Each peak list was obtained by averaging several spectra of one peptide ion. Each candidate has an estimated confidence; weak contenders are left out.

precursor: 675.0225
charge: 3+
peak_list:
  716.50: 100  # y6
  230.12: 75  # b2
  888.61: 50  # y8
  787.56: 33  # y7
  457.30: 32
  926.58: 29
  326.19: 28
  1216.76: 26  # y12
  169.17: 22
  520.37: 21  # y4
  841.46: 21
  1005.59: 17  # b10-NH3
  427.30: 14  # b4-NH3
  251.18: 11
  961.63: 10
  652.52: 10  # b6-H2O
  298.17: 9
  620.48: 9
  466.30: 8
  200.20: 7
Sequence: DNVDILHGGTLTAPVEMIK
Confidence in the match: strong, 90%
Runners-up: none in contention
Chemical formula: C88H147N23O29S; Intensity explained: 65%; Order taken from the database: D1-N2, V3-H7, G8-L11, P14-V15, E16-K19

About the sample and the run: The sample was sourced from Zea mays. For these spectra the fragmentation method was HCD. MS2 resolution: low (0.5 m/z tolerance).